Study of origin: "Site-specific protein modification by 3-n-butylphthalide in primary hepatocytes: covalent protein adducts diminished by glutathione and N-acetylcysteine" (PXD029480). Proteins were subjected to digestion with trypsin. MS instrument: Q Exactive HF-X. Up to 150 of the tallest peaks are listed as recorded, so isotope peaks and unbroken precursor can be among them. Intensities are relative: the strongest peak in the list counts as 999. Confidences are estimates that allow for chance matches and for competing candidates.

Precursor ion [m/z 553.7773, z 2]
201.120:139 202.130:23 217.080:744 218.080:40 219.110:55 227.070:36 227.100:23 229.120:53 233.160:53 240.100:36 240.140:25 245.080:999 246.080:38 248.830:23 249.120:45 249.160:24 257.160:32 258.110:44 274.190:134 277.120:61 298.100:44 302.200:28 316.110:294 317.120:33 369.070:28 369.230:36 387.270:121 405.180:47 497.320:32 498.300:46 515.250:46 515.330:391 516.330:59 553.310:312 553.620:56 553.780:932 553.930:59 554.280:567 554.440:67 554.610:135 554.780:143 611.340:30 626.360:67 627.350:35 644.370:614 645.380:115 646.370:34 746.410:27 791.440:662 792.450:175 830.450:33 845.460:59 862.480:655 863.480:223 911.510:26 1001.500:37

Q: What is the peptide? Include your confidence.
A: DEAFEQLVR, probability 99%

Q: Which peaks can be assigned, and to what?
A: [(245.08, "b2"), (553.78, "precursor²⁺"), (217.08, "a2"), (791.44, "y6"), (862.48, "y7"), (644.37, "y5"), (554.28, "precursor²⁺ 13C"), (515.33, "y4"), (316.11, "b3"), (863.48, "y7 13C"), (792.45, "y6 13C"), (554.78, "precursor²⁺ 13C2"), (274.19, "y2"), (387.27, "y3"), (626.36, "y5-H2O"), (277.12, "int(FE)"), (845.46, "y7-NH3"), (516.33, "y4 13C"), (405.18, "int(FEQ)"), (498.30, "y4-NH3"), (258.11, "int(EQ)"), (298.10, "b3-H2O"), (240.10, "int(EQ-H2O)"), (227.07, "b2-H2O"), (627.35, "y5-NH3"), (497.32, "y4-H2O"), (257.16, "y2-NH3")]